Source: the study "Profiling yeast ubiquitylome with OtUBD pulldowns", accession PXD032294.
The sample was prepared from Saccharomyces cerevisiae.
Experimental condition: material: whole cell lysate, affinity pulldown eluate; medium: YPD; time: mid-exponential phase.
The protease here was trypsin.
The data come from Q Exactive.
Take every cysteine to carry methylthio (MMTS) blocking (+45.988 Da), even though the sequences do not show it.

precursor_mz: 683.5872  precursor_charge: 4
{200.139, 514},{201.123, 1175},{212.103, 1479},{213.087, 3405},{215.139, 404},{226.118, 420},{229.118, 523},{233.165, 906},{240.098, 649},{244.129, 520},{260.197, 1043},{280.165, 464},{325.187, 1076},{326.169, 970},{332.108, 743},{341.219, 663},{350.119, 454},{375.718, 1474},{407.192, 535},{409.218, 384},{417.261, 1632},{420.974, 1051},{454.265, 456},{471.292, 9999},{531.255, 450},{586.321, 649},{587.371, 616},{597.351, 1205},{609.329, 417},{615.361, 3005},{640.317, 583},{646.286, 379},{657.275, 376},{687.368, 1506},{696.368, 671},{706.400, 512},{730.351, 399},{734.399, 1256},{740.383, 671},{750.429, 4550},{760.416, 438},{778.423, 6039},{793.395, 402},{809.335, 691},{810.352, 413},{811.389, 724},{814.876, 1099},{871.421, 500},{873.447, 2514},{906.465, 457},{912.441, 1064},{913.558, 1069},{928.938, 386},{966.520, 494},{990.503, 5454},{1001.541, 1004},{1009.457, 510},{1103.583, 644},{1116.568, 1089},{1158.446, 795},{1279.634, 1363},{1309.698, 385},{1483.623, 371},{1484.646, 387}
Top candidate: FLRPTYPDLCSIYDKWTDPNLK
Certainty: 0.99
Mods: only the fixed ones
Theoretical neutral mass: 2730.3186 Da
Precursor mass error: +0.4 ppm
Explained intensity: 76%
Backbone bonds with an ion: 15 of 21
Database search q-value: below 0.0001
From protein: 26S proteasome regulatory subunit RPN1 (RPN1, P38764)
Protein positions: 91-112
Organism: Saccharomyces cerevisiae
Neutral mass: 2730.320 Da
Residues the ladder does not order: F1-R3, P4-T5, S11-I12, P19-N20, L21-K22
Ions assigned: {"y2": 260.197, "y4": 471.292, "y5": 586.321, "y6": 687.368, "y7": 873.447, "y8": 1001.541, "y9": 1116.568, "y10": 1279.634, "y10^2": 640.317, "y12^2": 740.383, "y13^2": 814.876, "y14^2": 871.421, "y15^2": 928.938, "b3": 417.261, "b5": 615.361, "b6": 778.423, "b8": 990.503, "b9": 1103.583, "y4-17": 454.265, "b5-18": 597.351, "b6-18": 760.416, "a2": 233.165, "a6": 750.429, "internal SI": 201.123, "internal PN": 212.103, "internal PD": 213.087, "internal DL": 229.118, "internal DK": 244.129, "internal PNL": 325.187, "internal PDL": 326.169, "internal LCS-18": 332.108, "internal LCS": 350.119, "internal YDK": 407.192, "internal DKWT": 531.255}